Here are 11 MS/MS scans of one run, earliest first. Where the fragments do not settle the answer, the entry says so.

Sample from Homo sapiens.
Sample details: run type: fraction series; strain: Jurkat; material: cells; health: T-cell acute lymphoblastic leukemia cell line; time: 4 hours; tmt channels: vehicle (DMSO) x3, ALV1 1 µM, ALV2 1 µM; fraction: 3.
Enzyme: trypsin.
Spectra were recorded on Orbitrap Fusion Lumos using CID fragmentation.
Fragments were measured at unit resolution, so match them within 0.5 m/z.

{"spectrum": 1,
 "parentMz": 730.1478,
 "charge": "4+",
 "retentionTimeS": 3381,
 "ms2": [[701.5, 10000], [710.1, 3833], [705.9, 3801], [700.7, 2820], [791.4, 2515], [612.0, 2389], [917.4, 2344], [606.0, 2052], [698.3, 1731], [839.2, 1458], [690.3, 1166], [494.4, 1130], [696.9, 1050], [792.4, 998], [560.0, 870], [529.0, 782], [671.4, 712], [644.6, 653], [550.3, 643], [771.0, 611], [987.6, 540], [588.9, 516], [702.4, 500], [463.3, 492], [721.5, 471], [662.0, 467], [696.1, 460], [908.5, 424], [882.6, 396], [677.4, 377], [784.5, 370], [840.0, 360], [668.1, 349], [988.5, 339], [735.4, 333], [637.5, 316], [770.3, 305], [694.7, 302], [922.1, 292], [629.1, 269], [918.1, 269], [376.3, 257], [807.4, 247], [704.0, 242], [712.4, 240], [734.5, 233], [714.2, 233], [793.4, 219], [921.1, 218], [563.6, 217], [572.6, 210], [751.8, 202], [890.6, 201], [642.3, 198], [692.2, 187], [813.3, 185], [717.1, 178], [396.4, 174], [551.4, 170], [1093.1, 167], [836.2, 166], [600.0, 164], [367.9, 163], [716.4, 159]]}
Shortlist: {"[TMT6plex]-ALPTSK[TMT6plex]PEGSLHSS[Phospho]PVGPSSSK[TMT6plex]": "likely", "[TMT6plex]-ALPTSK[TMT6plex]PEGSLHS[Phospho]SPVGPSSSK[TMT6plex]": "long shot"}
Too few site-determining ions to place the modification firmly.
Annotation for the leading candidate: 710.1 (b16+++); 705.9 (precursor-H3PO4++++); 791.4 (y6); 612.0 (b14-H3PO4+++); 917.4 (b14-H3PO4++); 839.2 (b12++); 690.3 (y11++); 494.4 (y8++ or y13-H3PO4+++); 792.4 (y6 isotope); 560.0 (b12+++); 550.3 (y3); 987.6 (y8); 463.3 (y2); 988.5 (y8 isotope); 637.5 (y4); 376.3 (y1); 734.5 (y5); 890.6 (y7); 551.4 (y3 isotope)

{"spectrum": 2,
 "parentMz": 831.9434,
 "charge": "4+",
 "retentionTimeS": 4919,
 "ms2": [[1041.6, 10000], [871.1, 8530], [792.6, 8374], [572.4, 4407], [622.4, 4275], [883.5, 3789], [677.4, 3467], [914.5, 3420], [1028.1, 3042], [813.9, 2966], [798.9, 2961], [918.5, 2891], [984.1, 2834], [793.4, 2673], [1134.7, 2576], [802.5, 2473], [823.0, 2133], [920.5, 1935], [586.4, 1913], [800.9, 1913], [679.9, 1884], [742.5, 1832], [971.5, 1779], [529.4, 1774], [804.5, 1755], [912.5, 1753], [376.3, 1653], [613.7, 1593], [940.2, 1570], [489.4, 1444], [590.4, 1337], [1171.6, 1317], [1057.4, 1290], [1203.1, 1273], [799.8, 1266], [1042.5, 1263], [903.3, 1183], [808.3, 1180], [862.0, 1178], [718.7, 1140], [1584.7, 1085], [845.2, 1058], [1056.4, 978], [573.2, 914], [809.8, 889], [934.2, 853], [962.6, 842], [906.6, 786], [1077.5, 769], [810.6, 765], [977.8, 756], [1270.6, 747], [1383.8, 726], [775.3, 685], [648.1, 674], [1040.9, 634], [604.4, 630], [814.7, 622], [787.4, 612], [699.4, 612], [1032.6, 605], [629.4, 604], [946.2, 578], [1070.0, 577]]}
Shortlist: {"[TMT6plex]-NIDGIGDQEVIK[TMT6plex]PEN[Deamidated]GEHQDSTLK[TMT6plex]": "near certain"}
Annotation: 1041.6 (b15++); 871.1 (b12++); 792.6 (y5); 572.4 (b3); 622.4 (y9++); 883.5 (b20+++); 677.4 (y4); 914.5 (b7); 1028.1 (y14++); 918.5 (y21+++); 984.1 (b14++ or b23+++); 793.4 (y5 isotope); 1134.7 (b17++); 802.5 (b18+++); 920.5 (y6); 586.4 (b9++); 679.9 (y10++ or y14-H2O+++); 742.5 (b5); 971.5 (y13++); 529.4 (y7++ or y12+++); 804.5 (y17+++); 912.5 (b21+++ or y21-H2O+++); 376.3 (y1); 489.4 (y2); 590.4 (y3); 1171.6 (b9); 1203.1 (b18++); 862.0 (b12-H2O++ or y19+++); 718.7 (y15+++); 1584.7 (y12); 845.2 (b19+++); 573.2 (b3 isotope); 962.6 (y13-H2O++); 1077.5 (y15++); 1270.6 (b10); 1383.8 (b11); 648.1 (y13+++); 1032.6 (b15-H2O++); 629.4 (b4); 946.2 (b22+++); 1070.0 (b16++)

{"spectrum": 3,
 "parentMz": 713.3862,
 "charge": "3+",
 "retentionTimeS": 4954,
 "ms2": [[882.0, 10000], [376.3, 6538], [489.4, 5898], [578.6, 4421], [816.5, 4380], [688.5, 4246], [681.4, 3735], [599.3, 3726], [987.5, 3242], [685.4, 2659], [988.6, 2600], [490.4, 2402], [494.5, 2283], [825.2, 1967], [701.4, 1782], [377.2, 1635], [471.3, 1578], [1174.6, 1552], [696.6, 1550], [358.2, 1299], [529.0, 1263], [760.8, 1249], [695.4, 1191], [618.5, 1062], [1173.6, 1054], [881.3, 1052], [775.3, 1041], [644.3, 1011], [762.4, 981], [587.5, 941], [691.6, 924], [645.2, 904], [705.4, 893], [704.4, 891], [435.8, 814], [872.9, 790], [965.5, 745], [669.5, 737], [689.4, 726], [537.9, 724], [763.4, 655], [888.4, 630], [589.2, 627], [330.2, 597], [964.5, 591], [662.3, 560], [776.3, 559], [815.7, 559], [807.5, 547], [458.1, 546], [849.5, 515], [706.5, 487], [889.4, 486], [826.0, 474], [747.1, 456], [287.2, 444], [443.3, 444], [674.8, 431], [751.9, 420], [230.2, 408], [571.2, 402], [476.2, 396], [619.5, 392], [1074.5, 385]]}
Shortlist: {"[TMT6plex]-GDNTASLVSVDSGSEIK[TMT6plex] picked at isotope +1": "near certain"}
Annotation: 376.3 (y1); 489.4 (y2); 578.6 (b10-H2O++); 688.5 (b12++); 599.3 (b4-H2O); 987.5 (b8); 988.6 (b8 isotope); 490.4 (y2 isotope); 494.5 (b8++); 825.2 (b15++); 377.2 (y1 isotope); 471.3 (y2-H2O); 358.2 (y1-H2O); 529.0 (b9-H2O++); 760.8 (y13++ or b14++); 618.5 (y3); 1173.6 (b10); 881.3 (b16++); 775.3 (b6); 762.4 (y5); 587.5 (b10++); 705.4 (y4); 537.9 (b9++); 888.4 (b7); 964.5 (y7); 776.3 (b6 isotope); 849.5 (y6); 706.5 (y4 isotope); 287.2 (b1); 619.5 (y3 isotope); 1074.5 (b9)

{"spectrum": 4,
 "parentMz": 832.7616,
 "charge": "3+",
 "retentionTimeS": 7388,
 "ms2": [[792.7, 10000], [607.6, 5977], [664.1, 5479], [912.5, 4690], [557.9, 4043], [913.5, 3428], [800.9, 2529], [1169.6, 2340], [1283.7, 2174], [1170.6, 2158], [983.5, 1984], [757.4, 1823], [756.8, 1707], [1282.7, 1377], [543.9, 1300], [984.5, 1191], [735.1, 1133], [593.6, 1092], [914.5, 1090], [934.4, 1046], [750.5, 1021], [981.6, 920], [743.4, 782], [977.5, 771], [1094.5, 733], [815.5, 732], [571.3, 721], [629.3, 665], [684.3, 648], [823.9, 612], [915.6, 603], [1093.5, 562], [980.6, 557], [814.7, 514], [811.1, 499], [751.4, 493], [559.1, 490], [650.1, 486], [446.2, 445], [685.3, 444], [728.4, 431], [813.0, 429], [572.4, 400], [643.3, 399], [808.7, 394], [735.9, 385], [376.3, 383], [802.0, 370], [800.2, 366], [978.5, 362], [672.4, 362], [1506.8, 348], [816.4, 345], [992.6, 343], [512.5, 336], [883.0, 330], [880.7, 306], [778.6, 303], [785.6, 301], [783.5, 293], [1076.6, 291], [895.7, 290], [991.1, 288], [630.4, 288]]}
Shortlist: {"[TMT6plex]-DGLQSSC[Carbamidomethyl]HVLWAPADINLNR picked at isotope +1": "near certain"}
Annotation: 792.7 (b12++); 607.6 (b9++); 664.1 (b10++); 912.5 (y8); 557.9 (b8++); 913.5 (y8 isotope); 1169.6 (y10); 1170.6 (y10 isotope); 983.5 (y9); 756.8 (b11++); 1282.7 (y11); 984.5 (y9 isotope); 934.4 (b15++); 981.6 (b16-H2O++); 977.5 (b7); 815.5 (y7); 629.3 (y5); 643.3 (b4); 978.5 (b7 isotope); 816.4 (y7 isotope); 991.1 (y17++); 630.4 (y5 isotope)

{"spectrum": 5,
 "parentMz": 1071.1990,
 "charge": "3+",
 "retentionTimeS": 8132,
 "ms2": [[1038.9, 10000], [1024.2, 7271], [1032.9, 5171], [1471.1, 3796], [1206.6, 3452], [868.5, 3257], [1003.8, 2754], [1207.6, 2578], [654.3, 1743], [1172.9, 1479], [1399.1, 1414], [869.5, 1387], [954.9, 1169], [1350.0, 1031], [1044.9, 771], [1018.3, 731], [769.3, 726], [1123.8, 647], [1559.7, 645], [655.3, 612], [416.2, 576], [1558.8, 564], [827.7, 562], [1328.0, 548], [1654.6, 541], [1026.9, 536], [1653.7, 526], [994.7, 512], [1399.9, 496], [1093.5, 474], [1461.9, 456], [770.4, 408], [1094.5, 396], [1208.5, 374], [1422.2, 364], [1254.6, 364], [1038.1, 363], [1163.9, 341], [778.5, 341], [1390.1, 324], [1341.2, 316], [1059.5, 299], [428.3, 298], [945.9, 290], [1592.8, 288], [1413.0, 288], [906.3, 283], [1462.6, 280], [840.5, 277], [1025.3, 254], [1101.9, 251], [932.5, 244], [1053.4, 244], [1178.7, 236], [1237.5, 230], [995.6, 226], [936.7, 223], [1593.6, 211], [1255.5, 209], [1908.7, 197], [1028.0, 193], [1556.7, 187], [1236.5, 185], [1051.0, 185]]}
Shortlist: {"[TMT6plex]-WPQGAVPQLPPSAPATSEMTTT[Phospho]PERPR": "toss-up", "[TMT6plex]-WPQGAVPQLPPSAPATS[Phospho]EMTTTPERPR": "long shot", "[TMT6plex]-WPQGAVPQLPPSAPAT[Phospho]SEMTTTPERPR": "long shot", "[TMT6plex]-WPQGAVPQLPPSAPATSEMT[Phospho]TTPERPR": "long shot"}
Too few site-determining ions to place the modification firmly.
Annotation for the leading candidate: 1038.9 (precursor-H3PO4+++); 1471.1 (b25++); 1206.6 (b9); 868.5 (b6); 1003.8 (y18++); 1207.6 (b9 isotope); 654.3 (y5); 1172.9 (y21++ or y22-H3PO4++); 1399.1 (y26++); 869.5 (b6 isotope); 954.9 (y17++); 1350.0 (y25++ or y26-H3PO4++); 769.3 (b5); 1559.7 (b13 isotope); 655.3 (y5 isotope); 416.2 (b1); 1558.8 (b13); 1328.0 (b23++); 1654.6 (y14 isotope); 1653.7 (y14); 1093.5 (b8); 770.4 (b5 isotope); 1094.5 (b8 isotope); 1422.2 (b25-H3PO4++); 778.5 (y14-H3PO4++); 1341.2 (y25-H2O++); 428.3 (y3); 945.9 (y17-H2O++); 840.5 (a6); 1178.7 (a9); 1908.7 (y17); 1556.7 (y13)

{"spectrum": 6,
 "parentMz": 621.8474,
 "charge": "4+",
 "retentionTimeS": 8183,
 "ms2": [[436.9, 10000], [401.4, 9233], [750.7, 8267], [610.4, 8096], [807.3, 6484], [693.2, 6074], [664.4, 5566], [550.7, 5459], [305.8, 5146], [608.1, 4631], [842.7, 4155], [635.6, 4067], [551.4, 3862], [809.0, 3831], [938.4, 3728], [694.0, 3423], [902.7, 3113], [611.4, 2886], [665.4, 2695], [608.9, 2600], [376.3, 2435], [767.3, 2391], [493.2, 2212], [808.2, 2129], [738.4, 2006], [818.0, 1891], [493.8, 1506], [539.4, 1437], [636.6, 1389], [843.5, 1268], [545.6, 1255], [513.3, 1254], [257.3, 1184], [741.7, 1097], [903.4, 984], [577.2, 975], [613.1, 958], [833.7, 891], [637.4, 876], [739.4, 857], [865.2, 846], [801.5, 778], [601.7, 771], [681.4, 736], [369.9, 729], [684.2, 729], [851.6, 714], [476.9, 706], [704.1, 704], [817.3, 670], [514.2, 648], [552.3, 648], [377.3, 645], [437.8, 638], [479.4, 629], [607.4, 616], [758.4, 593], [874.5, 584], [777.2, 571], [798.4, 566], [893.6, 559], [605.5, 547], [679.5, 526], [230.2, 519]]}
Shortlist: {"[TMT6plex]-GTYIHALDN[Deamidated]GLFTLGAPHK[TMT6plex]": "very likely"}
Annotation: 436.9 (b6++); 401.4 (b5++); 750.7 (y12++); 610.4 (y3); 807.3 (y13++); 693.2 (y11++ or b11++); 664.4 (b4); 550.7 (b8++); 305.8 (y3++); 608.1 (b9++ or y15+++); 842.7 (y14++); 635.6 (y10++); 551.4 (b3); 938.4 (b16++); 902.7 (b15++); 611.4 (y3 isotope); 665.4 (b4 isotope); 376.3 (y1); 767.3 (b12++); 493.2 (b7++); 738.4 (y5); 513.3 (y2); 257.3 (y2++); 739.4 (y5 isotope); 801.5 (b5); 681.4 (y4); 369.9 (y5++); 851.6 (y6); 476.9 (y7++); 817.3 (b13++); 552.3 (b3 isotope); 377.3 (y1 isotope)

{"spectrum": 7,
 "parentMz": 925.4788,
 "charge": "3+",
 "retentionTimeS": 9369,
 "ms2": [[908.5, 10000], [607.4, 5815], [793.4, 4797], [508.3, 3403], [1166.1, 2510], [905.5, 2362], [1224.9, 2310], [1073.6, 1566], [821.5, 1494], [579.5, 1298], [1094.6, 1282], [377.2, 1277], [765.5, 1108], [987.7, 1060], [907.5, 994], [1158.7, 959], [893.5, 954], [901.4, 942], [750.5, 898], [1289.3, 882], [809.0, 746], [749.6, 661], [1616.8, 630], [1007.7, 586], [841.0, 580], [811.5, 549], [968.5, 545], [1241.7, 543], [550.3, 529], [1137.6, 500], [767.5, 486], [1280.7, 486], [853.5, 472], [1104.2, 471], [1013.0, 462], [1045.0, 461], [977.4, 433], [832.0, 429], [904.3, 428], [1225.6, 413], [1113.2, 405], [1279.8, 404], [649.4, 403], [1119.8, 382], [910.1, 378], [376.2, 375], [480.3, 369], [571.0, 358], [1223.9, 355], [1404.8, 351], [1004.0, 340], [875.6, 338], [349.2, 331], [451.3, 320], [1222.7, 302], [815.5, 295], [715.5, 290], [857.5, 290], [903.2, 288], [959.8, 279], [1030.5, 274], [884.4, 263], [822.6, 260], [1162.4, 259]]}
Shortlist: {"SENLGQGDK[TMT6plex]PDYFSSVATVVYLR": "near certain"}
Annotation: 1166.1 (y19++); 1073.6 (y17++); 821.5 (y7); 1094.6 (y10); 987.7 (y15++); 1158.7 (b9); 750.5 (y6); 809.0 (y14++); 1616.8 (y14); 1007.7 (y9); 841.0 (b13++); 968.5 (b16-H2O++); 1241.7 (y11); 550.3 (y4); 1137.6 (y18++); 767.5 (b12++); 1104.2 (b19-H2O++); 1013.0 (b17++); 1045.0 (y16++); 977.4 (b16++); 832.0 (b13-H2O++); 1113.2 (b19++); 1279.8 (y21++); 649.4 (y5); 1404.8 (y12); 1004.0 (b17-H2O++); 875.6 (b14-H2O++); 451.3 (y3); 1222.7 (y20++); 884.4 (b14++); 822.6 (y7 isotope)

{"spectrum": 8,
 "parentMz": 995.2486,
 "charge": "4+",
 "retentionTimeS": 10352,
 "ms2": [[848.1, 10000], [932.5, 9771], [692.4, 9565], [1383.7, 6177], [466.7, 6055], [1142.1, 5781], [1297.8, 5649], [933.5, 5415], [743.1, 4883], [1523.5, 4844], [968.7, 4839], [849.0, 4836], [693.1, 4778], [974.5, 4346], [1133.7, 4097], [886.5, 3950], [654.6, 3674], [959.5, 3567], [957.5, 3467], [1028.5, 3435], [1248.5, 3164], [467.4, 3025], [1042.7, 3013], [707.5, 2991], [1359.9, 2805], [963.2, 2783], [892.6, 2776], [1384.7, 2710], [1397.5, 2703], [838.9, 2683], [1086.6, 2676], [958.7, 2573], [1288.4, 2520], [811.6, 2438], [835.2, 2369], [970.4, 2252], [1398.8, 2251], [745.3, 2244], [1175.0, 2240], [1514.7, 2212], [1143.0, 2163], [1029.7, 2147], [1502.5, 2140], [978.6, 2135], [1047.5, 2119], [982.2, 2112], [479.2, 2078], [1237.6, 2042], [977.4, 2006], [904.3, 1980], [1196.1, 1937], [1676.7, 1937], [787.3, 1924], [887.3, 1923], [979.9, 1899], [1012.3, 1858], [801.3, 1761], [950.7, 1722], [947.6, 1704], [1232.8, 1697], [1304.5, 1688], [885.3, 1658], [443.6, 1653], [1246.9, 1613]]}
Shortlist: {"[TMT6plex]-GSYSYVAAGSSGNDYDLM[Oxidation]AQPITPGPSIPGAPQPIPR picked at isotope +1": "very likely"}
Annotation: 848.1 (y17++); 932.5 (y9); 692.4 (y14++); 1383.7 (y14); 466.7 (y9++); 1142.1 (b20++); 1297.8 (b23++); 933.5 (y9 isotope); 743.1 (y15++); 1523.5 (b28++); 886.5 (b6); 957.5 (b7); 1028.5 (b8); 1042.7 (b18++); 707.5 (y6); 1359.9 (y26++); 1384.7 (y14 isotope); 958.7 (b7 isotope); 1029.7 (b8 isotope); 787.3 (b5); 887.3 (b6 isotope); 947.6 (y19++)

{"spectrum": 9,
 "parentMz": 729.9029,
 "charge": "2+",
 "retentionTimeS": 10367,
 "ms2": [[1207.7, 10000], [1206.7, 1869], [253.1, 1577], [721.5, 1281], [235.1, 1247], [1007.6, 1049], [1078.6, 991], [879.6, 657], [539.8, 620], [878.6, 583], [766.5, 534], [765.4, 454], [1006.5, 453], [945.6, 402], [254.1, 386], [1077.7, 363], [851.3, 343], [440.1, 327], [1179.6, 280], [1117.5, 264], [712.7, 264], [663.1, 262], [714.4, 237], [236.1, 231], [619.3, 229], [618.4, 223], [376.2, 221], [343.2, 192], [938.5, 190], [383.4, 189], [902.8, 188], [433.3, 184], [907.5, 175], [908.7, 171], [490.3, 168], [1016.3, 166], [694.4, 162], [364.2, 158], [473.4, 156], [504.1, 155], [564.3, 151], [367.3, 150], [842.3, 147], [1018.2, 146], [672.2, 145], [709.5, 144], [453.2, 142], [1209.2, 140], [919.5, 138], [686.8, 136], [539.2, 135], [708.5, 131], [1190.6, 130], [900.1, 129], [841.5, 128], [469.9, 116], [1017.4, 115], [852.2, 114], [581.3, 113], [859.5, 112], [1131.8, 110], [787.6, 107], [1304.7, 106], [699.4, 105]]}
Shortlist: {"[TMT6plex]-LFQFLQAEPH": "near certain"}
Annotation: 1206.7 (b8); 253.1 (y2); 235.1 (y2-H2O); 878.6 (b5); 765.4 (b4); 1006.5 (b6); 1077.7 (b7); 618.4 (b3)

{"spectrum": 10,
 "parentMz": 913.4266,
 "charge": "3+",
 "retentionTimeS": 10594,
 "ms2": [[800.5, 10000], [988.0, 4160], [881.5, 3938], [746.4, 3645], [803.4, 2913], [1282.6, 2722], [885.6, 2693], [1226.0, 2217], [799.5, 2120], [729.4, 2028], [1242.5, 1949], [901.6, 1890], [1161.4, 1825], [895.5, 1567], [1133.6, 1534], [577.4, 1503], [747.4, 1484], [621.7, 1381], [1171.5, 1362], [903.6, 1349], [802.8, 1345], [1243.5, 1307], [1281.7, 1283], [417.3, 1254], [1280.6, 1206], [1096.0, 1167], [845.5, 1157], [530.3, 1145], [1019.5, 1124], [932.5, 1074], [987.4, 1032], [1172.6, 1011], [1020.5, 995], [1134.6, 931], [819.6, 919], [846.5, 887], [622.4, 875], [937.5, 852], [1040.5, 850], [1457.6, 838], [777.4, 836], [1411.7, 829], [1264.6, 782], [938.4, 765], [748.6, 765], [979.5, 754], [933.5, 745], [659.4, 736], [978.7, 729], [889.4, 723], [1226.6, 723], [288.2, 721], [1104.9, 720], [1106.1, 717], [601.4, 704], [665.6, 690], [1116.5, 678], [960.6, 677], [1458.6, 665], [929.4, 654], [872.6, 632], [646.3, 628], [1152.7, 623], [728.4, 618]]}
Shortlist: {"[TMT6plex]-C[Carbamidomethyl]QQMC[Carbamidomethyl]SFASQFNSSVSELELR picked at isotope +1": "very likely", "[TMT6plex]-C[Carbamidomethyl]QQMC[Carbamidomethyl]SFASQFN[Deamidated]SSVSELELR": "long shot"}
Deamidation and a 13C precursor both add about 1 Da.
Annotation for the leading candidate: 746.4 (y6); 1226.0 (b19++); 729.4 (b10++ or y6-NH3); 1242.5 (b8); 1161.4 (b18++); 1133.6 (y10); 747.4 (y6 isotope); 1171.5 (b7); 903.6 (b13++); 802.8 (b11++); 1243.5 (b8 isotope); 417.3 (y3); 1280.6 (y11); 845.5 (y7); 530.3 (y4); 1019.5 (y9); 932.5 (y8); 1172.6 (b7 isotope); 1134.6 (y10 isotope); 937.5 (b5); 1457.6 (b10); 777.4 (b4); 933.5 (y8 isotope); 659.4 (y5); 288.2 (y2); 1116.5 (y10-NH3); 1458.6 (b10 isotope); 646.3 (b3); 728.4 (y6-H2O)

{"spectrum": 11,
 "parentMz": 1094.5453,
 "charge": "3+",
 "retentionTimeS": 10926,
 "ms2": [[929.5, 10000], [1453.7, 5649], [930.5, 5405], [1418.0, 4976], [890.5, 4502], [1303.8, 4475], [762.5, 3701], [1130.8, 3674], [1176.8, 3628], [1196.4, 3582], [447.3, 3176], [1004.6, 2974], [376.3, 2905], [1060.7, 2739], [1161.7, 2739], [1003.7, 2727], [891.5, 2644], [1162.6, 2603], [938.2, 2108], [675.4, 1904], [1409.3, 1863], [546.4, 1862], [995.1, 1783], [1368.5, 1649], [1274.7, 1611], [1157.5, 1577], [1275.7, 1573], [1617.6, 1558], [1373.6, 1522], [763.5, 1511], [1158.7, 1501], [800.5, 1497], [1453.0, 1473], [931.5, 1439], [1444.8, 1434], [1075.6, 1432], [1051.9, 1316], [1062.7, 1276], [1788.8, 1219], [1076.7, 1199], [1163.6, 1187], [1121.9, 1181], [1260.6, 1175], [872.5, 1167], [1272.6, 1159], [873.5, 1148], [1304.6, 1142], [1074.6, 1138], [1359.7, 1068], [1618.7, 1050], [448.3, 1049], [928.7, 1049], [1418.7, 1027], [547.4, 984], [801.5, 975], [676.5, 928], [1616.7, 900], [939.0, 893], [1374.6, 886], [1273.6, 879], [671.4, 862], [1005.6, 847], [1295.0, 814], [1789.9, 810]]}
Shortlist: {"[TMT6plex]-QLAEEEPMDTDQGN[Deamidated]SMLSAIQSEVAK[TMT6plex] picked at isotope +1": "likely", "[TMT6plex]-QLAEEEPMDTDQ[Deamidated]GNSMLSAIQSEVAK[TMT6plex] picked at isotope +1": "long shot", "[TMT6plex]-QLAEEEPMDTDQGNSMLSAIQSEVAK[TMT6plex] picked at isotope +2": "long shot"}
Deamidation and a 13C precursor both add about 1 Da.
Annotation for the leading candidate: 929.5 (b6); 930.5 (b6 isotope); 1418.0 (b24++); 890.5 (y6); 1303.8 (b22++); 762.5 (y5); 1130.8 (b19-H2O++); 1176.8 (y20++); 1196.4 (b20++); 447.3 (y2); 376.3 (y1); 1060.7 (b17++); 1161.7 (y9); 1003.7 (y7); 891.5 (y6 isotope); 675.4 (y4); 546.4 (y3); 995.1 (b16-H2O++); 1274.7 (y10); 1157.5 (b8); 1275.7 (y10 isotope); 1373.6 (b10); 763.5 (y5 isotope); 800.5 (b5); 1062.7 (y18++); 1788.8 (b14); 1260.6 (b21++); 872.5 (y6-H2O); 1272.6 (b9); 1074.6 (y8); 448.3 (y2 isotope); 801.5 (b5 isotope); 676.5 (y4 isotope); 1616.7 (b12); 1374.6 (b10 isotope); 1273.6 (b9 isotope); 671.4 (b4); 1789.9 (b14 isotope)